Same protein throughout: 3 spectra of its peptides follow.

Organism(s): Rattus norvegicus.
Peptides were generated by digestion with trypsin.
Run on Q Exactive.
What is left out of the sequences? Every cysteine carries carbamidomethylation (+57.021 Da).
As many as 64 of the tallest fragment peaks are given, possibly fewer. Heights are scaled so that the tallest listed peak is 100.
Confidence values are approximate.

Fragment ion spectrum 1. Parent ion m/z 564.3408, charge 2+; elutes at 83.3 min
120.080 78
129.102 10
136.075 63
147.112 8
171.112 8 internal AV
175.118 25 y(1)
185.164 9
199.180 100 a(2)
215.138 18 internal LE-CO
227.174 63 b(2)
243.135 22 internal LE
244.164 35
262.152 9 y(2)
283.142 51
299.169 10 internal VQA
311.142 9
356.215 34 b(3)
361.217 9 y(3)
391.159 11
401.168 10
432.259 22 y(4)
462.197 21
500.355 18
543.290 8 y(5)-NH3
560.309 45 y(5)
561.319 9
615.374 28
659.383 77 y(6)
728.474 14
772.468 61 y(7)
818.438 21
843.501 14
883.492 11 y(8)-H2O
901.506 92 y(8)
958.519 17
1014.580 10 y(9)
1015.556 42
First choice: LLEIVQAVSR
Match probability: 0.99

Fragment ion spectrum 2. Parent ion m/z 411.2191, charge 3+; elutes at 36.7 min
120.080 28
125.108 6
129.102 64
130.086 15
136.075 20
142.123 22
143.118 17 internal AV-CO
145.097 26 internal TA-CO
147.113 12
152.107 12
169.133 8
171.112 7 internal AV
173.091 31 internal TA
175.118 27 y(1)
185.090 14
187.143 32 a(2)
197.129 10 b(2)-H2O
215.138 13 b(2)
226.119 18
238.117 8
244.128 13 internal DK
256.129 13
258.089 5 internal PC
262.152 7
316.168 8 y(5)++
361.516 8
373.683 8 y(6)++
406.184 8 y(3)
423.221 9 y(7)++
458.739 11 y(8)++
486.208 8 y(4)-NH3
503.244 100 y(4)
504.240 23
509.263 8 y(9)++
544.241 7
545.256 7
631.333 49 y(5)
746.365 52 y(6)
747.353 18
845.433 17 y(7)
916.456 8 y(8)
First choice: LTTAVDKPCAR
Match probability: 0.99

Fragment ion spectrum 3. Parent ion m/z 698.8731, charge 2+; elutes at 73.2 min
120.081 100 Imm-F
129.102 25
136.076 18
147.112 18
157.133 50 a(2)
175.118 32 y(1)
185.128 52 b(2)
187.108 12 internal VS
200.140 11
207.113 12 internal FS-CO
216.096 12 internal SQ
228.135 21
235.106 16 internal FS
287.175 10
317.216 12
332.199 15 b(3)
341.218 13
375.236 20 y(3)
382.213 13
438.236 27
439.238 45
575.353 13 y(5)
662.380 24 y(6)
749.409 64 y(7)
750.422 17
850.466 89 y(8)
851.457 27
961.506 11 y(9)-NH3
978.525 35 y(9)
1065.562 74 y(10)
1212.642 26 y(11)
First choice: ALFSQTSSTVSLR
Match probability: 0.99

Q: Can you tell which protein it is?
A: Laminin subunit alpha-5 (Lama5, F1MAN8).